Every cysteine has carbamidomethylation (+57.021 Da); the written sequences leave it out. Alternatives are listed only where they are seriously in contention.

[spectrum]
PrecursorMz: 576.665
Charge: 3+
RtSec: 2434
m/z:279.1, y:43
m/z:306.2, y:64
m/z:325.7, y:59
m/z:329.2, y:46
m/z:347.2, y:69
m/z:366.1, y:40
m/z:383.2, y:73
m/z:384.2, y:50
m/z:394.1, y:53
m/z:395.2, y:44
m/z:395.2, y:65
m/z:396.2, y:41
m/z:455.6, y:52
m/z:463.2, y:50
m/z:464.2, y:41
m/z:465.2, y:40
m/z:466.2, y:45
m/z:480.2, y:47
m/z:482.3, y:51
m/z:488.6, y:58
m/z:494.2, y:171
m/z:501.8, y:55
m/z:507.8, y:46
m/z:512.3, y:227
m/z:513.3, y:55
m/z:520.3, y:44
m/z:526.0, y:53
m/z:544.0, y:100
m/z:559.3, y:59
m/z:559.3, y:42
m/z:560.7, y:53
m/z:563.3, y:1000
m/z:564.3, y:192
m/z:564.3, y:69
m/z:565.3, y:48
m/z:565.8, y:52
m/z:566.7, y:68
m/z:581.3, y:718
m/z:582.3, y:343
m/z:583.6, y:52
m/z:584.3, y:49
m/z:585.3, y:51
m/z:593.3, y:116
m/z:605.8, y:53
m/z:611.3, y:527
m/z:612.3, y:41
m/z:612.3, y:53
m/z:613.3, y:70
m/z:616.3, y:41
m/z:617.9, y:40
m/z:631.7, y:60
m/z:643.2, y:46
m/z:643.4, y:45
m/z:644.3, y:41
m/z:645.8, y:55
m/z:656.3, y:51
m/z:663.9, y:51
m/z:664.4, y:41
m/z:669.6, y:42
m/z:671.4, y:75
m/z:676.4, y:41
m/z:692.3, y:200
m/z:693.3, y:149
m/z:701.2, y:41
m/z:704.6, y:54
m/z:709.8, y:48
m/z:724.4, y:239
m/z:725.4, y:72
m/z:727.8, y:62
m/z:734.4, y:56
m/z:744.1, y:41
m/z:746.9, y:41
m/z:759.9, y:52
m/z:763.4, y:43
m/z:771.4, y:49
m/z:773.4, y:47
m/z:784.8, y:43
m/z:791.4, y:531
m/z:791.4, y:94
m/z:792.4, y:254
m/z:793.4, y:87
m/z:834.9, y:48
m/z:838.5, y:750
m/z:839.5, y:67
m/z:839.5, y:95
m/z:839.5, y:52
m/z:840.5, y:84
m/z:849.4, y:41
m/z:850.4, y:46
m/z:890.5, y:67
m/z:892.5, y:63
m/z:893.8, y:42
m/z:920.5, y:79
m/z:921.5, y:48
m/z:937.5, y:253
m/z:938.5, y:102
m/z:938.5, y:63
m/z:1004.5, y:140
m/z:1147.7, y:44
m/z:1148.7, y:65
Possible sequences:
1. HVTGVSPLVNLVEHVK (confident, 99%)
Modified residues: none
Monoisotopic mass: 1726.9730 Da
Share of listed intensity explained: 56%
Bond coverage: 8 of 15
Precursor neutral mass: 1726.973 Da
Explained peaks: 383.2 (y_3), 512.3 (y_4), 611.3 (y_5), 724.4 (y_6), 838.5 (y_7), 937.5 (y_8), 1147.7 (y_10), 395.2 (b_4), 581.3 (b_6), 890.5 (b_9), 1004.5 (b_10), 593.3 (y_5-H2O), 563.3 (b_6-H2O), 494.2 (b_5 or y_4-H2O), 791.4 (b_8 or b_15++), 513.3 (y_4 13C), 564.3 (b_6-H2O 13C), 582.3 (b_6 13C), 612.3 (y_5 13C), 725.4 (y_6 13C), 839.5 (y_7 13C), 938.5 (y_8 13C)

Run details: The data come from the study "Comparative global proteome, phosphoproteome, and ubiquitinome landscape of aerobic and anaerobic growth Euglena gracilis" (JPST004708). The specimen is from Euglena gracilis. Experimental condition: strain: NIES-48; material: cells; treatment: anaerobic (sealed, dark, no shaking, 2 days); medium: nitrogen-free modified Cramer-Myers medium pH 3.5; extract: K-epsilon-GG ubiquitin remnant peptide enrichment; method: timsTOF HT, 60 min gradient, DDA. Proteins were proteolysed with trypsin. Fragment m/z values are accurate only to about 0.5.